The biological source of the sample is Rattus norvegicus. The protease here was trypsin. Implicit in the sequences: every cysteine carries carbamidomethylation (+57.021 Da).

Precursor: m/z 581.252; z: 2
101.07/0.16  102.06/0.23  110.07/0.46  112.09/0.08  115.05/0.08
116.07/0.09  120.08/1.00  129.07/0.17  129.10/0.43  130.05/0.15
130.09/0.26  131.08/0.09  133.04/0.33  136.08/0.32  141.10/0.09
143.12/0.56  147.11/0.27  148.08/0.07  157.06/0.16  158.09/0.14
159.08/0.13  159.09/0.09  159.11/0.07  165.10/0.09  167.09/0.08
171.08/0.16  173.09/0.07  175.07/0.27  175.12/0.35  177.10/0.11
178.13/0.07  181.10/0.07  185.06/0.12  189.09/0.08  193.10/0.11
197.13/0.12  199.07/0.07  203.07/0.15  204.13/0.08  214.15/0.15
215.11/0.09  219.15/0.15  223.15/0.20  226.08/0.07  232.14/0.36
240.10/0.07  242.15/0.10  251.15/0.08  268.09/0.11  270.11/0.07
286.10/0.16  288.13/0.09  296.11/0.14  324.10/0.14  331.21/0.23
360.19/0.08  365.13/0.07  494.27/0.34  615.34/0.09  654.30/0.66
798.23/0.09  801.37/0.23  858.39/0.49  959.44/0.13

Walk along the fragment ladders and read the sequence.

The precursor's neutral mass is 1160.489 Da, given m/z 581.252 and charge 2+.

y ladder, read from the C-terminal end, beginning with water plus a proton (19.018):
y1 175.12: +156.10 = R
y2 232.14: +57.02 = G
y3 331.21: +99.07 = V
y4 494.27: +163.06 = Y
y5 654.30: +160.03 = C(+57.02)
y6 801.37: +147.07 = F
y7 858.39: +57.02 = G
y8 959.44: +101.05 = T
From the last y ion to the intact peptide (MH+): 202.06 = a gap that fits D + S (order open)

The steps fix [202.06 Da]TGFCYVGR, where a mass stands for residues that they leave open.

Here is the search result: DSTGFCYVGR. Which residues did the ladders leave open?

Gap 202.06 -> DS (202.059)
The whole peptide comes to 1160.492 Da, against 1160.489 measured.

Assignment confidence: confident, 99%
Labelled peaks:
112.09: imm(R-NH3)
120.08: imm(F)
131.08: internal TG-CO
133.04: imm(C(cam))
136.08: imm(Y)
158.09: y_1-NH3+
159.08: internal TG
171.08: internal ST-H2O
175.07: a_2+
175.12: y_1+
185.06: b_2-H2O+
189.09: internal ST
203.07: b_2+
215.11: y_2-NH3+
232.14: y_2+
286.10: b_3-H2O+
296.11: internal CY-CO
324.10: internal CY
331.21: y_3+
365.13: internal GFC
494.27: y_4+
654.30: y_5+
801.37: y_6+
858.39: y_7+
959.44: y_8+